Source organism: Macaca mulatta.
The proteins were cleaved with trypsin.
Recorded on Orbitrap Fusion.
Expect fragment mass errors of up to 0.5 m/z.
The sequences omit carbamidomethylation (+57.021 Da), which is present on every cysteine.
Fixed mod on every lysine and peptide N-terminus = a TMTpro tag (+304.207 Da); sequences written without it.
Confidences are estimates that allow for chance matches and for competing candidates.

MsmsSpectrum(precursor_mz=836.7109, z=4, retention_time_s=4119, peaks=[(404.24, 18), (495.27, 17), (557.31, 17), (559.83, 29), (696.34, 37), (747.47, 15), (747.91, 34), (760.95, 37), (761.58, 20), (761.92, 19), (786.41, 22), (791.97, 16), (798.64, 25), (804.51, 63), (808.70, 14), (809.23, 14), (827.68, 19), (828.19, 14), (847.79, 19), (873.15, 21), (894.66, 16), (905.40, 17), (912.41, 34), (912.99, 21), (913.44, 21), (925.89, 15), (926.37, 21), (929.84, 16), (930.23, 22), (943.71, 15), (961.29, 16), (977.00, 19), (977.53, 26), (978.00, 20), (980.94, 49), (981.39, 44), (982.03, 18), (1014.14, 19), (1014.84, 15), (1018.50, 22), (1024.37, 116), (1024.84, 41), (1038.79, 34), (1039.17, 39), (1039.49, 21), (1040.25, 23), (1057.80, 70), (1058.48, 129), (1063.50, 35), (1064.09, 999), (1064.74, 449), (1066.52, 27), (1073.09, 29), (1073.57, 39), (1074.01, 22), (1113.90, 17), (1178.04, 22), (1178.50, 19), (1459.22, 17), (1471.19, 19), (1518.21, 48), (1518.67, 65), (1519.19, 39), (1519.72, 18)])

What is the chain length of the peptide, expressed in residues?
Residues: 22.

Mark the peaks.
559.83 is y7^2; 696.34 is y10^2 +GSE; 760.95 is y11^2 +E; 804.51 is b5; 1178.04 is b16^2; 1024.37 is b20^3; 786.41 is b5-H2O

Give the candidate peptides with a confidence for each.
{"VLSSIEQKSNEEGSEEKGPEVR": "99%"}

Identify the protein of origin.
14-3-3 protein sigma (SFN, G7MHX1), residues 61 to 82.

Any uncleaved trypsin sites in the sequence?
The peptide has 2, after K8 and K17.

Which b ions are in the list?
b5, b16 and b20.